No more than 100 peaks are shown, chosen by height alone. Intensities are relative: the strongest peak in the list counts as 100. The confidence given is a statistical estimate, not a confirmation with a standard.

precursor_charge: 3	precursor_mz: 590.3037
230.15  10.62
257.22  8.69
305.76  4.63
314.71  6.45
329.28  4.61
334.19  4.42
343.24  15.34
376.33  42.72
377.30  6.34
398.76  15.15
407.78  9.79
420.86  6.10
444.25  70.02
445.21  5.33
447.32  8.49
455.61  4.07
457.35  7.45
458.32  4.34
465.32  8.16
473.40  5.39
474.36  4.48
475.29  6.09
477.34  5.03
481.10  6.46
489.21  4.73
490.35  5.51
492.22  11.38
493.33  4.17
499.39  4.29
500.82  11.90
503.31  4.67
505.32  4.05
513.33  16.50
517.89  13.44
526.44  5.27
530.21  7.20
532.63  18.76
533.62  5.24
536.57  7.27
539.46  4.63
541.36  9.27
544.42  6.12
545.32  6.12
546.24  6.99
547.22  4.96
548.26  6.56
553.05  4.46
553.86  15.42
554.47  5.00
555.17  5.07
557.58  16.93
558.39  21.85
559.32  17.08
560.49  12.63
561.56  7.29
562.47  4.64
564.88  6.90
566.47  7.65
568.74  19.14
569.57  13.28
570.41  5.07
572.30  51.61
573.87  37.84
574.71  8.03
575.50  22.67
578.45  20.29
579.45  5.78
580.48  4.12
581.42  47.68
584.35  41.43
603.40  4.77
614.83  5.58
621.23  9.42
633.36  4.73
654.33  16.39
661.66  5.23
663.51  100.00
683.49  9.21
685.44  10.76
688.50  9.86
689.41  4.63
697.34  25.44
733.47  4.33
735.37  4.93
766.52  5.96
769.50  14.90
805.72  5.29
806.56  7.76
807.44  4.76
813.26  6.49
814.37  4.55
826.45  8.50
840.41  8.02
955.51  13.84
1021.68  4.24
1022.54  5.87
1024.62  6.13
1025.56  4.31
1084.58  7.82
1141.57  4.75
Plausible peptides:
#1 [+229.1629]-VDPPMGEEGN[+0.9840]HK[+229.1629], very strong, 99%
Modifications: a TMT 6/10/11-plex tag on the N-terminus, deamidation on N10 and a TMT 6/10/11-plex tag on K12; Matched intensity: 40%; Cleavages seen: 11 of 11; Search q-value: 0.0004; Organism: Homo sapiens
Ion assignments:
376.33	y1
513.33	y2
257.22	y2++
685.44	y4
343.24	y4++
407.78	y5++
500.82	y7++
566.47	y8++
614.83	y9++
663.51	y10++
329.28	b1
444.25	b2
541.36	b3
769.50	b5
826.45	b6
955.51	b7
1084.58	b8
1141.57	b9
697.34	b11++
654.33	y10-H2O++
688.50	b11-H2O++
584.35	p-H2O+++
377.30	y1 isotope
445.21	b2 isotope

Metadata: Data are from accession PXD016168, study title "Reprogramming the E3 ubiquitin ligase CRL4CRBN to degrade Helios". Source species: Homo sapiens. Recorded for this sample: run type: fraction series; strain: Jurkat; material: cells; health: T-cell acute lymphoblastic leukemia cell line; time: 4 hours; tmt channels: vehicle (DMSO) x3, ALV1 1 µM, ALV2 1 µM; fraction: 22. Proteolysis was carried out with trypsin. Fragmentation was carried out by CID, with Orbitrap Fusion Lumos as the instrument. Fragments were measured at unit resolution, so match them within 0.5 m/z.